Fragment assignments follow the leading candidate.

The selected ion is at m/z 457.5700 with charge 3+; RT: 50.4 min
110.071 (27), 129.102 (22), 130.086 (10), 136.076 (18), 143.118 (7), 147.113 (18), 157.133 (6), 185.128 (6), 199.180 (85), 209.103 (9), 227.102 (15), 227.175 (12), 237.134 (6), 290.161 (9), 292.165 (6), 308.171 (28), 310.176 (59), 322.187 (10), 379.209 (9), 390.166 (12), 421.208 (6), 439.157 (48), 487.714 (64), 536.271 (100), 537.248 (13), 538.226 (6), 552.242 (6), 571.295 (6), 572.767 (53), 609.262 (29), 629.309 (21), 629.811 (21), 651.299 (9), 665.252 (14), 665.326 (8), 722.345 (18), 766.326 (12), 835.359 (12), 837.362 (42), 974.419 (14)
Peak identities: imm H (110.071) | y1-H2O (129.102) | y1-NH3 (130.086) | imm Y (136.076) | y1 (147.113) | internal-IA-CO (157.133) | internal-IA (185.128) | a2 (199.180) | internal-HA (209.103) | internal-PE (227.102) | b2 (227.175) | internal-VH (237.134) | y2-H2O (292.165) | internal-AVH (308.171) | y2 (310.176) | internal-AVHA (379.209) | internal-PEY (390.166) | y3-H2O (421.208) | internal-HADD (439.157) | y8^2 (487.714) | y4 (536.271) | y9^2 (537.248) | y10^2 (572.767) | y11^2 (629.309) | y11^2 13C (629.811) | y5 (651.299) | y6 (766.326) | y7 (837.362) | y8 (974.419)
Rank 1: LIAVHADDPEYK
Probability: 0.99
Not ruled out: nothing close
Modified residues: none
Calculated mass: 1369.6878 Da
Error: +0.3 ppm
Share of listed intensity explained: 86%
Cleavages seen: 10 of 11
Organism: Chlamydomonas reinhardtii
Order taken from the database: P9-E10

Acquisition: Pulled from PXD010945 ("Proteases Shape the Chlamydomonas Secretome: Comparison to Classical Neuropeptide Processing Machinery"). The analysed material came from Chlamydomonas reinhardtii. The sample: material: soluble secretome of mating gametes; extract: SDS-PAGE gel slice, tryptic digest. Proteolysis: trypsin. For these measurements the instrument was Orbitrap Fusion.